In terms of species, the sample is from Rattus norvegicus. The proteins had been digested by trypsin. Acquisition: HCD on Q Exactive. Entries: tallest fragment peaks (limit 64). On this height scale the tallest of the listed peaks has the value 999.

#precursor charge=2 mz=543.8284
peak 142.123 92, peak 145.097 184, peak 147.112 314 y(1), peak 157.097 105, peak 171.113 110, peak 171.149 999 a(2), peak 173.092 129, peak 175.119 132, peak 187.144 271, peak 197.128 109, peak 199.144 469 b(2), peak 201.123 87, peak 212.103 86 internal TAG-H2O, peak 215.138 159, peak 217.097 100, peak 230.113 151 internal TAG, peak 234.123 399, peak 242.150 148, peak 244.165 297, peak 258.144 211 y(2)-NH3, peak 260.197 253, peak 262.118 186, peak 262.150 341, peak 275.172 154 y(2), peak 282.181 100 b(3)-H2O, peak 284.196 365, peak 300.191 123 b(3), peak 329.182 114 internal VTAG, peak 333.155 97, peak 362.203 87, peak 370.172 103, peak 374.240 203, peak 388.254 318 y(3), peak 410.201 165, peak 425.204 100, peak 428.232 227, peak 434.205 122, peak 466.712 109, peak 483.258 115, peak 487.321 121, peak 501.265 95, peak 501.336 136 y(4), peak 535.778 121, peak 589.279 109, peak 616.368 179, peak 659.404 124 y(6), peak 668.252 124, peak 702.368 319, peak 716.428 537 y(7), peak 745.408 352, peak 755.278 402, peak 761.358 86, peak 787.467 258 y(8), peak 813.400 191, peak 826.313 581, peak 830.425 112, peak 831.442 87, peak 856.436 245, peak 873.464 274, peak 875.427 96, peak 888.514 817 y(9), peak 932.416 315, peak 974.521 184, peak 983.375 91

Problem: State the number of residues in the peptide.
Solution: Residues: 11.

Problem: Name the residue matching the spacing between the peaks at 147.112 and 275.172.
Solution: The observed gap, 128.060, agrees with the residue mass of glutamine (Q), 128.059.

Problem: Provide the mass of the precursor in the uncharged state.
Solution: Taking the proton mass 1.00728 off the m/z and then multiplying by 2 gives 1085.642 Da.

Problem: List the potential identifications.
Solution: {"VVTAGSAILQK": 0.99}

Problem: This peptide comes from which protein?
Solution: Vir like m6A methyltransferase associated (Virma, D3ZKC9), residues 672 to 682 (other genes whose proteins hold it: 1).

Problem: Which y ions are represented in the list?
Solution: y1, y2, y3, y4, y6, y7, y8 and y9.